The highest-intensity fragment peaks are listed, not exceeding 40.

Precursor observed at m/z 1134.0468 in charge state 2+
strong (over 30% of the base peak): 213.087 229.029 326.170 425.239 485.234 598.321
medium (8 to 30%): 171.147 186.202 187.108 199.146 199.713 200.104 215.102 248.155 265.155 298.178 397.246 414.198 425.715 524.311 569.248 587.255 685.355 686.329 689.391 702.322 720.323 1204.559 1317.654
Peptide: DVAQALSFEDQIC(cam)TPDLVVF - strong, 90%
Mods: carbamidomethylation on C13
Elemental formula: C101H155N23O34S
Calculated monoisotopic mass: 2266.0828 Da
Precursor mass error: -1.6 ppm
Intensity explained: 51%
Backbone bonds with an ion: 9 of 19
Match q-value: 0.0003
From protein: Adenylate kinase isoenzyme 5 (AK5, Q9Y6K8)
Observed mass: 2266.079 Da
Peptide ends: one end was not made by the enzyme
Order not fixed by the main ion series: D1-V2, A3-Q4, F8-Q11, C13-T14, P15-V18, V19-F20
Labelled peaks: 187.108 (a2), 215.102 (b2), 265.155 (y2), 326.170 (int. PDL), 414.198 (b4), 425.239 (int. PDLV), 485.234 (b5), 524.311 (int. PDLVV), 598.321 (b6), 685.355 (b7), 689.391 (y6), 1204.559 (b11), 1317.654 (b12)

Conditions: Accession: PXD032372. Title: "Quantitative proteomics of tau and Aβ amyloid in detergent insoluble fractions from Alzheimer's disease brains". Biological source: Homo sapiens. Conditions of this sample: material: frontal cortex; clinical group: Alzheimer's disease. The proteins underwent trypsin digestion. Instrument used: Orbitrap Eclipse. Fragmentation used: HCD.